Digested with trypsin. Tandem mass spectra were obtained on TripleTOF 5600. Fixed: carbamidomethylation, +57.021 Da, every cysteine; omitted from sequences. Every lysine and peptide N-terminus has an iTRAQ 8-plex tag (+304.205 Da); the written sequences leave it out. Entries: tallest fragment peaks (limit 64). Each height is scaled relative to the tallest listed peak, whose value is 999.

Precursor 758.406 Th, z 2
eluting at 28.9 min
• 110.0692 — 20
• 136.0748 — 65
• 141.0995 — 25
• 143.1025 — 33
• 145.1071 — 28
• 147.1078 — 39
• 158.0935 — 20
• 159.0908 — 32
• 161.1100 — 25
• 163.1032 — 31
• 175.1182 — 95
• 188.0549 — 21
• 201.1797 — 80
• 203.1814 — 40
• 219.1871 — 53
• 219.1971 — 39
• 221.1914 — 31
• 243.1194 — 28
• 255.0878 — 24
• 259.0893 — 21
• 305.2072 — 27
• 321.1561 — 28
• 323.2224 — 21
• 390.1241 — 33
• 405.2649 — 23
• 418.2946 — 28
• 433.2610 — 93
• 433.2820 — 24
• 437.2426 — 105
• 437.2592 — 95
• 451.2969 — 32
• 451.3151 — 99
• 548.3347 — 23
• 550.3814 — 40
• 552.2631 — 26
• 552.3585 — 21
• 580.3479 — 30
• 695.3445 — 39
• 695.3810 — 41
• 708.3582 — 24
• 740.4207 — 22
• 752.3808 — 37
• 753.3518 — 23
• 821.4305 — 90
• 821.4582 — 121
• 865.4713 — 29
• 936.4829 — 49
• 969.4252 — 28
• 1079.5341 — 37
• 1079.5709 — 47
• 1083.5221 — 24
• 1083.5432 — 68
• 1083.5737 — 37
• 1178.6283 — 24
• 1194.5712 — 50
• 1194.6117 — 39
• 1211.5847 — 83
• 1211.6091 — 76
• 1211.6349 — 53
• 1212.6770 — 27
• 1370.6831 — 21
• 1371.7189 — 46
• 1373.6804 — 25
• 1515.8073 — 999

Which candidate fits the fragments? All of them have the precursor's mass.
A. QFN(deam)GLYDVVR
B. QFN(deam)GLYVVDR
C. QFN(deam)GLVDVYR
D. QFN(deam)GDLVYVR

Best fit: C
Matching b and y ions: 7 for A, 7 for B, 10 for C and 8 for D.

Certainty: 0.99
Fragment assignments: 136.07 Y immonium | 158.09 y1-NH3 | 175.12 y1 | 321.16 y2-NH3 | 437.24 y3 | 580.35 b2 | 752.38 b4 | 821.46 y7 | 865.47 b5 | 936.48 y8 | 1079.57 b7 | 1083.54 y9 | 1178.63 b8 | 1515.81 parent